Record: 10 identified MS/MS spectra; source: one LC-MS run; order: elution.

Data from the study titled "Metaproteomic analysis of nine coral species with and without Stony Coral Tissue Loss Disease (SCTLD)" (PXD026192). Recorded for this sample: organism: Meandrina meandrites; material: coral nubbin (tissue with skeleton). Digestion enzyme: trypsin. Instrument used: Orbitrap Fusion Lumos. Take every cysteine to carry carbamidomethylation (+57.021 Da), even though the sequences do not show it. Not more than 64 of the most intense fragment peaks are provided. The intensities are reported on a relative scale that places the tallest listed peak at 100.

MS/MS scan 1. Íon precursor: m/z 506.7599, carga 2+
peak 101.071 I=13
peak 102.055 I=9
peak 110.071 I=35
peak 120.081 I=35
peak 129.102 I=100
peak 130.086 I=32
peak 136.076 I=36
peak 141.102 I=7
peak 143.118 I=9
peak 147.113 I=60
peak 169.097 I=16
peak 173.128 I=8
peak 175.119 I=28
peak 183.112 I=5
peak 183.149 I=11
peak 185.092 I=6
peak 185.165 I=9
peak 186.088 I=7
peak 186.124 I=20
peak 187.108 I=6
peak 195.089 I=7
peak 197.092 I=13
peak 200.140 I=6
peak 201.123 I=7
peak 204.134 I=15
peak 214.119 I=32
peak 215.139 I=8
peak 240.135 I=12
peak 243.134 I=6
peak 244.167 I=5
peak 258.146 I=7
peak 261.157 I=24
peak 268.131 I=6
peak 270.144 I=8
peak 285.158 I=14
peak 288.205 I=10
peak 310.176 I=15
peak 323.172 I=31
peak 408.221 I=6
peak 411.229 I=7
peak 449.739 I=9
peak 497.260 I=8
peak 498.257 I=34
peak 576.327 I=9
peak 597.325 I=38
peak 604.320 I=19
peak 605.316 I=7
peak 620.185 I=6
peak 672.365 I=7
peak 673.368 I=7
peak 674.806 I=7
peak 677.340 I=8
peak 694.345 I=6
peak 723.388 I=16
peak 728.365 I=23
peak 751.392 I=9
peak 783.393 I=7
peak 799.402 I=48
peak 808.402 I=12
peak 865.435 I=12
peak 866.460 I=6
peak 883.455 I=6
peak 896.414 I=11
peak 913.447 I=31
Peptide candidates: {"VNAMVSTYK": 0.99}
Chemical formula: C44H73N11O14S
Calculated mass: 1011.5059 Da
Intensity explained: 54%
Precursor neutral mass: 1011.505 Da
Marked peaks: 129.102 = y1-H2O; 130.086 = y1-NH3; 136.076 = immonium Y; 147.113 = y1; 169.097 = internal-VS-H2O; 186.088 = internal-NA; 186.124 = a2; 187.108 = internal-VS; 197.092 = b2-NH3; 214.119 = b2; 268.131 = b3-NH3; 285.158 = b3; 310.176 = y2; 411.229 = y3; 497.260 = b5-H2O; 498.257 = y4; 597.325 = y5; 728.365 = y6; 799.402 = y7; 896.414 = y8-NH3; 913.447 = y8

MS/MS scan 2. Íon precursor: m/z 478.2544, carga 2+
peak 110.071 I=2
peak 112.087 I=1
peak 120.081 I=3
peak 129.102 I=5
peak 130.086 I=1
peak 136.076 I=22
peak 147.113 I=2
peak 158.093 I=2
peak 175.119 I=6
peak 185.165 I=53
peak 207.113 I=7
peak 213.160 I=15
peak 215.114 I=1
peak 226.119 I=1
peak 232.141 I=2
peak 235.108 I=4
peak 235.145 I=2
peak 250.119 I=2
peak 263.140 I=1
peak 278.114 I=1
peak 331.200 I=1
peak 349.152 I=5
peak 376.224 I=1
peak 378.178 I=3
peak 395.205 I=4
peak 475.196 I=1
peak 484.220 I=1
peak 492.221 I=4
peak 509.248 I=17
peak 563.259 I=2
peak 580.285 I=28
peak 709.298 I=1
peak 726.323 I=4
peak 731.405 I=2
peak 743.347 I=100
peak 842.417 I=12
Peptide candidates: {"LVYANYGR": 0.99}
Chemical formula: C44H66N12O12
Calculated mass: 954.4923 Da
Intensity explained: 93%
Precursor neutral mass: 954.494 Da
Marked peaks: 112.087 = immonium R-NH3; 136.076 = immonium Y; 158.093 = y1-NH3; 175.119 = y1; 185.165 = a2; 207.113 = internal-YA-CO; 213.160 = b2; 215.114 = y2-NH3; 232.141 = y2; 235.108 = internal-YA; 235.145 = internal-VY-CO; 250.119 = internal-NY-CO; 263.140 = internal-VY; 278.114 = internal-NY; 349.152 = internal-YAN; 376.224 = b3; 378.178 = y3-NH3; 395.205 = y3; 492.221 = y4-NH3; 509.248 = y4; 563.259 = y5-NH3; 580.285 = y5; 726.323 = y6-NH3; 743.347 = y6; 842.417 = y7

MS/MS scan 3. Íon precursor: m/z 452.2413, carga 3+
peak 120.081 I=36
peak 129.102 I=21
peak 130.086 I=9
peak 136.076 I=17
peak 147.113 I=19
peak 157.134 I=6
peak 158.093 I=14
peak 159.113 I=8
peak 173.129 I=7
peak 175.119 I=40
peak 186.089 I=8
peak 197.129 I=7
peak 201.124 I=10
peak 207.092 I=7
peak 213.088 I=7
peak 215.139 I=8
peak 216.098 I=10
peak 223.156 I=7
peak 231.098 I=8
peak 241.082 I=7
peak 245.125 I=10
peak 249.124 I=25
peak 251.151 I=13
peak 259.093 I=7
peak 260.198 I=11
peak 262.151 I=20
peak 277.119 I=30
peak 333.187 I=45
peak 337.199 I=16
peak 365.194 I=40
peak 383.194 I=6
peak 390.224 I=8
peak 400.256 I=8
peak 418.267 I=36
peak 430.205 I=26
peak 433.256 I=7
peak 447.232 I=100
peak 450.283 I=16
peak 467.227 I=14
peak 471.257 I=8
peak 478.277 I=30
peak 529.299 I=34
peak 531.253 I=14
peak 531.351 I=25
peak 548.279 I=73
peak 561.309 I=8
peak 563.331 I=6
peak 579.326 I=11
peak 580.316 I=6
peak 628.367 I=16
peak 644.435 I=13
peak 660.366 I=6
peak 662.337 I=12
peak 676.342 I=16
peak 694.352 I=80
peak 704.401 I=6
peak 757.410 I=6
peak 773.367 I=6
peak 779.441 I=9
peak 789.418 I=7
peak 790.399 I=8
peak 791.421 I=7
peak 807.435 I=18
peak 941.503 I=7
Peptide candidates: {"GGLHITDITNASR": 0.99}
Chemical formula: C56H95N19O20
Calculated mass: 1353.7001 Da
Intensity explained: 58%
Precursor neutral mass: 1353.702 Da
Marked peaks: 158.093 = y1-NH3; 175.119 = y1; 186.089 = internal-NA; 197.129 = internal-IT-H2O; 215.139 = internal-IT; 216.098 = internal-TN; 223.156 = internal-LH-CO; 245.125 = y2-NH3; 251.151 = internal-LH; 262.151 = y2; 333.187 = y3; 337.199 = a4; 365.194 = b4; 430.205 = y4-NH3; 447.232 = y4; 450.283 = a5; 467.227 = internal-HITD; 478.277 = b5; 531.253 = y5-NH3; 548.279 = y5; 561.309 = b6-H2O; 579.326 = b6; 676.342 = b7-H2O; 694.352 = b7; 779.441 = a8; 789.418 = b8-H2O; 807.435 = b8

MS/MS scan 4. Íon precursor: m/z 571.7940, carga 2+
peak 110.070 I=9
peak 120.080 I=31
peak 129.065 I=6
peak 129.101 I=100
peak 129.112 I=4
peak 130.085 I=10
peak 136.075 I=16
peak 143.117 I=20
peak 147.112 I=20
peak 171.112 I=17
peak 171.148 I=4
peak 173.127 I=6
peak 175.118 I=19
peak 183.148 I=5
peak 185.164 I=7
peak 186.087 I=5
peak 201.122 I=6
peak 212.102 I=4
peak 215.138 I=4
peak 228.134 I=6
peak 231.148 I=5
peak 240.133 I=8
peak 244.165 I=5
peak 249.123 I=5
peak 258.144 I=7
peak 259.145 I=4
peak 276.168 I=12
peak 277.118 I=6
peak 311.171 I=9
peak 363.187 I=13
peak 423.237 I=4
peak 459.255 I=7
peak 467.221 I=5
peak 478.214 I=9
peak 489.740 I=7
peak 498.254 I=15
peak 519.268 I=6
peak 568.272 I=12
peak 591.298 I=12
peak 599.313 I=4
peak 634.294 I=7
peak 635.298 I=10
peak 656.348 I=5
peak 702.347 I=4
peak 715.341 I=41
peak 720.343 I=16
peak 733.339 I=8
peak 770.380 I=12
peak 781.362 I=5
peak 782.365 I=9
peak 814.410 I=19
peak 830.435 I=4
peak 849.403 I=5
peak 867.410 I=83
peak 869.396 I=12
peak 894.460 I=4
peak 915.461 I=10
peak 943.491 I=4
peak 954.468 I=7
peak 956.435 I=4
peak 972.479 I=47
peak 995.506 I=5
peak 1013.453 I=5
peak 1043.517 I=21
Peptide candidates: {"VAGTVFTYER": 0.99}
Chemical formula: C52H79N13O16
Calculated mass: 1141.5768 Da
Intensity explained: 37%
Precursor neutral mass: 1141.573 Da
Marked peaks: 120.080 = immonium F; 129.112 = immonium R; 136.075 = immonium Y; 143.117 = a2; 171.112 = b2; 175.118 = y1; 228.134 = b3; 240.133 = internal-GTV-H2O; 258.144 = internal-GTV; 311.171 = b4-H2O; 467.221 = y3; 568.272 = y4; 715.341 = y5; 814.410 = y6; 915.461 = y7; 954.468 = y8-H2O; 972.479 = y8; 1043.517 = y9

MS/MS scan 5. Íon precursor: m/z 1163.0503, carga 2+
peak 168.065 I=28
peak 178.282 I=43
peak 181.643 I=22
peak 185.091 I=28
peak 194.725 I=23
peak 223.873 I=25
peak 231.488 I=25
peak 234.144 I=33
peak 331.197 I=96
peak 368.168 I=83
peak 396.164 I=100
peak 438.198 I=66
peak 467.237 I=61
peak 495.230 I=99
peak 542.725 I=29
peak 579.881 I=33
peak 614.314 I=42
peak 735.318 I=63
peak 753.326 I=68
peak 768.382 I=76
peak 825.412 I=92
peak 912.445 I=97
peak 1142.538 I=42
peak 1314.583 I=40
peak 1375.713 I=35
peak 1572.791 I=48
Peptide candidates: {"SGNHVNGSPFSVMVSGPGPADPSK": 0.90}
Chemical formula: C99H153N29O34S
Calculated mass: 2324.0855 Da
Intensity explained: 81%
Precursor neutral mass: 2324.086 Da
Marked peaks: 185.091 = internal-SP; 234.144 = y2; 331.197 = y3; 368.168 = a4; 396.164 = b4; 438.198 = internal-PGPAD; 467.237 = a5; 495.230 = b5; 614.314 = y6; 735.318 = b8-H2O; 753.326 = b8; 768.382 = y8; 825.412 = y9; 912.445 = y10; 1142.538 = y12; 1314.583 = b13; 1572.791 = y16

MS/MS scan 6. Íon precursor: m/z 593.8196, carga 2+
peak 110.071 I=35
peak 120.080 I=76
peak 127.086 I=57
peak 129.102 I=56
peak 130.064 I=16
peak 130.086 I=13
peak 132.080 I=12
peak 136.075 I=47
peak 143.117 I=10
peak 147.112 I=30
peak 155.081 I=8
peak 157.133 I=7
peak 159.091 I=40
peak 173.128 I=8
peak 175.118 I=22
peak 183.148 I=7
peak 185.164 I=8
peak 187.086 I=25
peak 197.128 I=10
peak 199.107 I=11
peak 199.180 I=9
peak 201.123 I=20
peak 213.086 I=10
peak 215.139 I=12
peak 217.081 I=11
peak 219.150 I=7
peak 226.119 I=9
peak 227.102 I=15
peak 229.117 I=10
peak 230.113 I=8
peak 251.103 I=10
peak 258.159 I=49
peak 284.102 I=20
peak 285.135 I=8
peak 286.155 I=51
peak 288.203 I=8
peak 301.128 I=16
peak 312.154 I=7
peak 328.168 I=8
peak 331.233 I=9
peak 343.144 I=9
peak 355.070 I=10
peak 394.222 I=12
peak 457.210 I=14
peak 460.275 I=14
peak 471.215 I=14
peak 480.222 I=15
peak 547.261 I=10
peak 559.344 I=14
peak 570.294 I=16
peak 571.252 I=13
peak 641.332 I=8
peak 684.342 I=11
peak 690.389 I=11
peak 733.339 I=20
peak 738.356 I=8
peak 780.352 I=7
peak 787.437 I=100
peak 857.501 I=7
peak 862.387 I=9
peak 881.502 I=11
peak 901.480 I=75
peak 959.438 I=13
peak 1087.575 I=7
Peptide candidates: {"VWNPMVELAK": 0.99}
Chemical formula: C55H87N13O14S
Calculated mass: 1185.6216 Da
Intensity explained: 46%
Precursor neutral mass: 1185.625 Da
Marked peaks: 129.102 = y1-H2O; 130.086 = y1-NH3; 147.112 = y1; 159.091 = immonium W; 201.123 = y2-NH3; 258.159 = a2; 286.155 = b2; 328.168 = internal-PMV; 331.233 = y3; 343.144 = internal-NPM; 394.222 = y7^2+; 457.210 = internal-PMVE; 460.275 = y4; 480.222 = b4-NH3; 559.344 = y5; 570.294 = internal-PMVEL; 641.332 = internal-PMVELA; 690.389 = y6; 787.437 = y7; 901.480 = y8

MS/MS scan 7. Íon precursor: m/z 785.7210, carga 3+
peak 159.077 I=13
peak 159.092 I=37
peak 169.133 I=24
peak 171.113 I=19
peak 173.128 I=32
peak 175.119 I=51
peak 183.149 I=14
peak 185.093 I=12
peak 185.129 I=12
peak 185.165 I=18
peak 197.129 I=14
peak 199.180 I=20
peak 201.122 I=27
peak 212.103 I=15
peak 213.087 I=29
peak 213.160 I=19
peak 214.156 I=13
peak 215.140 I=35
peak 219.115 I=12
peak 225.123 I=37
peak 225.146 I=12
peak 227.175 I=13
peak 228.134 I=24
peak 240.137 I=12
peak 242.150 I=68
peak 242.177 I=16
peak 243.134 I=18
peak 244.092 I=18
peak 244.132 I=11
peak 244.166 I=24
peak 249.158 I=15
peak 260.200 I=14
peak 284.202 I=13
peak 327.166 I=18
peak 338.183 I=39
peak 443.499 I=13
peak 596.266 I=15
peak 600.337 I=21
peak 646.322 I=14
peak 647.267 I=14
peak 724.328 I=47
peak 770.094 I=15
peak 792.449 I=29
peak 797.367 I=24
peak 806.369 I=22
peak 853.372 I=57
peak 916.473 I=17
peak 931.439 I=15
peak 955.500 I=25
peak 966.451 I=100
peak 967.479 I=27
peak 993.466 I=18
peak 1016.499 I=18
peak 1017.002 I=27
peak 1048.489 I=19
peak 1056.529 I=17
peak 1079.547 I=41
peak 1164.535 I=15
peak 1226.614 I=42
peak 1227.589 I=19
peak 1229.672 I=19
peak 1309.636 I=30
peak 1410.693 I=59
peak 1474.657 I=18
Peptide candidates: {"LQQLFNHTM(ox)FILEQEEYR": 0.99}
Chemical formula: C106H159N27O32S
Calculated mass: 2354.1365 Da
Intensity explained: 44%
Precursor neutral mass: 2354.141 Da
Marked peaks: 175.119 = y1; 214.156 = a2; 225.123 = b2-NH3; 242.150 = b2; 338.183 = y2; 596.266 = y4; 724.328 = y5; 797.367 = y12-H2O^2+; 806.369 = y12^2+; 853.372 = y6; 966.451 = y7; 993.466 = y15^2+; 1048.489 = y16-H2O^2+; 1079.547 = y8; 1226.614 = y9; 1309.636 = y10-CH4SO; 1410.693 = y11-CH4SO

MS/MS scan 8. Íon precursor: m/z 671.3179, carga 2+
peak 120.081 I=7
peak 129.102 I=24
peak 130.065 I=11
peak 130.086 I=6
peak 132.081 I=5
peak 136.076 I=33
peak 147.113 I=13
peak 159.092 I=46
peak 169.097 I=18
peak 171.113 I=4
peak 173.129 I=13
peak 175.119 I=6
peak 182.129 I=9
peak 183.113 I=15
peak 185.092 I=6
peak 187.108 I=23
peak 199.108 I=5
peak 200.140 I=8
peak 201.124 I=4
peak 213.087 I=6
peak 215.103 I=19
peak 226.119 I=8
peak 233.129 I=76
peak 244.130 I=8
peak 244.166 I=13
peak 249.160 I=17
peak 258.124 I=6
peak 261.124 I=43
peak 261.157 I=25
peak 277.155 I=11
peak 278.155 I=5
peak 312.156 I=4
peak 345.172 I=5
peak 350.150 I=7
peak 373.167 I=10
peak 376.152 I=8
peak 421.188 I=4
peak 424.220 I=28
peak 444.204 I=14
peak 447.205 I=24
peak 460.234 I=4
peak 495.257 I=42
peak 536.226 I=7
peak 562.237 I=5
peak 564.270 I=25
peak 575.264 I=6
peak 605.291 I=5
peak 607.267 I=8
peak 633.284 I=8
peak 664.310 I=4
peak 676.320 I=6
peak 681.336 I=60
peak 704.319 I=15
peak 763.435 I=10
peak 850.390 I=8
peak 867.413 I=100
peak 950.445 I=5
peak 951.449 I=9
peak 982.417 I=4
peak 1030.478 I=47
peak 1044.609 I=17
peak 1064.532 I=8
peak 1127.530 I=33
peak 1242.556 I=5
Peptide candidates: {"VDPYWWAYNK": 0.99}
Chemical formula: C67H84N14O16
Calculated mass: 1340.6190 Da
Intensity explained: 77%
Precursor neutral mass: 1340.621 Da
Marked peaks: 129.102 = y1-H2O; 130.086 = y1-NH3; 136.076 = immonium Y; 147.113 = y1; 159.092 = immonium W; 185.092 = internal-DP-CO; 187.108 = a2; 213.087 = internal-DP; 215.103 = b2; 233.129 = internal-PY-CO; 244.130 = y2-NH3; 258.124 = internal-WA; 261.124 = internal-PY; 261.157 = y2; 312.156 = b3; 345.172 = internal-WW-CO; 350.150 = internal-YW; 373.167 = internal-WW; 376.152 = internal-DPY; 421.188 = internal-WAY; 424.220 = y3; 444.204 = internal-WWA; 447.205 = internal-PYW; 495.257 = y4; 536.226 = internal-YWW; 564.270 = y8^2+; 607.267 = internal-YWWA; 633.284 = internal-PYWW; 664.310 = y5-NH3; 681.336 = y5; 704.319 = internal-PYWWA; 850.390 = y6-NH3; 867.413 = y6; 1030.478 = y7; 1127.530 = y8; 1242.556 = y9

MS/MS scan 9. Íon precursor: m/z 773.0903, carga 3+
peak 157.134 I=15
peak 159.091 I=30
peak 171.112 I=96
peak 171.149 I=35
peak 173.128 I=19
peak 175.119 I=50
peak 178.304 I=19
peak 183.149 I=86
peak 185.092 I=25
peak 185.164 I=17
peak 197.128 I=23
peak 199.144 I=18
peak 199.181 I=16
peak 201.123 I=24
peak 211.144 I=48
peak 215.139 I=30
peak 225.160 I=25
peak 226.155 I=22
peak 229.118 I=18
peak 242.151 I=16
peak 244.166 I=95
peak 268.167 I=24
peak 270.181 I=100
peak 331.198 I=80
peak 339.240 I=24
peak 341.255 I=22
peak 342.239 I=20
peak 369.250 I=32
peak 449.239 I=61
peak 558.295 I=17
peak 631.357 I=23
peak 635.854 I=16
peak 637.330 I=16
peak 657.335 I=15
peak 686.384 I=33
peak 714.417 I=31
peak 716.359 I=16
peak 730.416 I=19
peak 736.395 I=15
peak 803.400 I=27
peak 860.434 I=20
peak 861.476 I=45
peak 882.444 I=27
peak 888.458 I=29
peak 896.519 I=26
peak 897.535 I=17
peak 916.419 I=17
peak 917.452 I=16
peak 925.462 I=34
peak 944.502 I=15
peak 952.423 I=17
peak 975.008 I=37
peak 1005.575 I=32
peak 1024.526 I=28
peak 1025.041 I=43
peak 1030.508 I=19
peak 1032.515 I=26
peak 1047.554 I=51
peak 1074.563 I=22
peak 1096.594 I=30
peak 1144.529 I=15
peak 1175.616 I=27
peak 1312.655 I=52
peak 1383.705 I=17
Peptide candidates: {"VAVVVSHELAHQWFGNIVSPK": 0.99}
Chemical formula: C108H165N29O28
Calculated mass: 2316.2379 Da
Intensity explained: 47%
Precursor neutral mass: 2316.249 Da
Marked peaks: 159.091 = immonium W; 171.112 = b2; 171.149 = internal-VV-CO; 185.092 = internal-SP; 199.144 = internal-VV; 226.155 = y2-H2O; 244.166 = y2; 270.181 = b3; 331.198 = y3; 341.255 = a4; 369.250 = b4; 635.854 = b12^2+; 714.417 = y7; 861.476 = y8; 925.462 = y16^2+; 944.502 = b17^2+; 975.008 = y17^2+; 1005.575 = b10; 1024.526 = y18^2+; 1047.554 = y9; 1175.616 = y10; 1312.655 = y11; 1383.705 = y12

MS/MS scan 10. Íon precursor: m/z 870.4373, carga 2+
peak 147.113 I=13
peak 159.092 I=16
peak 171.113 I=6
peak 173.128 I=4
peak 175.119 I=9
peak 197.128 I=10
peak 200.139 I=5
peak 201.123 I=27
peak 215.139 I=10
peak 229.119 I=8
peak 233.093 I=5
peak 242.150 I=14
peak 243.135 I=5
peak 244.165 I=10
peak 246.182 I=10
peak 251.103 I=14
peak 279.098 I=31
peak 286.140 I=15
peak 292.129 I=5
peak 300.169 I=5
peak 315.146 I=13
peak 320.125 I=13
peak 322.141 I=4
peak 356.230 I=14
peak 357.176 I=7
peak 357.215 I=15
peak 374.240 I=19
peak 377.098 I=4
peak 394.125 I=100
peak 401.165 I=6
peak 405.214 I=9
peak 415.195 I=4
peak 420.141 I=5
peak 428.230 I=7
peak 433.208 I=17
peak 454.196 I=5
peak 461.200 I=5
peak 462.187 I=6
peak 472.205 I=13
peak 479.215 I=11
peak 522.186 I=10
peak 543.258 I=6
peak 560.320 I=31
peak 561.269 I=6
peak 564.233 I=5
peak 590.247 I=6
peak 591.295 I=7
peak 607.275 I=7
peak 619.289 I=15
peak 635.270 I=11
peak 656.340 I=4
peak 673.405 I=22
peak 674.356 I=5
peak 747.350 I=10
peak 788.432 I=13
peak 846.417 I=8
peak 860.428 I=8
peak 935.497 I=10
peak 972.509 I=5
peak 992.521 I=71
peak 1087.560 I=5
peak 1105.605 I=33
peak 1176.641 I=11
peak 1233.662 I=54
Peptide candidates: {"YDDIGAIGFDLWQVK": 0.99}
Chemical formula: C82H118N18O24
Calculated mass: 1738.8566 Da
Intensity explained: 75%
Precursor neutral mass: 1738.860 Da
Marked peaks: 147.113 = y1; 159.092 = immonium W; 171.113 = internal-IG; 201.123 = internal-DI-CO; 229.119 = internal-DI; 242.150 = internal-IGA; 246.182 = y2; 251.103 = a2; 279.098 = b2; 286.140 = internal-DIG; 300.169 = internal-LW; 315.146 = internal-WQ; 320.125 = internal-GFD; 356.230 = y3-H2O; 357.176 = internal-DIGA; 357.215 = y3-NH3; 374.240 = y3; 394.125 = b3; 401.165 = internal-DDIG; 415.195 = internal-DLW; 428.230 = internal-LWQ; 433.208 = internal-IGFD; 543.258 = internal-DLWQ; 560.320 = y4; 564.233 = b5; 607.275 = a6; 635.270 = b6; 673.405 = y5; 788.432 = y6; 935.497 = y7; 992.521 = y8; 1105.605 = y9; 1176.641 = y10; 1233.662 = y11